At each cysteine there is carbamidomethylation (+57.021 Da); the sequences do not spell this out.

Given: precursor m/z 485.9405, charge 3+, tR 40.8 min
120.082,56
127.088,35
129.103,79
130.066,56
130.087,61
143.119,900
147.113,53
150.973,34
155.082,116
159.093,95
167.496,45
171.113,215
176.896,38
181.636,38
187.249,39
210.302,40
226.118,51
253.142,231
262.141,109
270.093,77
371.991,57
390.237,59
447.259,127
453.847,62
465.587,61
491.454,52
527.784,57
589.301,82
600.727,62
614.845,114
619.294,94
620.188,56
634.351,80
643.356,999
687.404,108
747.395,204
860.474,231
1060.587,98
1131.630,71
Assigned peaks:
* 643.356 = y12++
* 143.119 = a2
* 860.474 = y7
* 171.113 = b2
* 747.395 = y6
* 155.082 = internal GP
* 614.845 = y11++
* 262.141 = y2
* 1060.587 = y9
* 619.294 = y5
* 634.351 = y12-H2O++
* 129.103 = y1-H2O
* 1131.630 = y10
* 130.087 = y1-NH3
* 147.113 = y1
* 226.118 = internal GPA
* 127.088 = internal GP-CO
Suggested sequence: AVGPASILKEVEDK (firm, 99%)
Mods: none; Error: +1.1 ppm; Explained intensity: 70%; Cleavages seen: 9 of 13; Organism: Homo sapiens; Observed mass: 1454.800 Da

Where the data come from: Species sampled: Homo sapiens. For digestion, trypsin was used. Peptide fragmentation: HCD.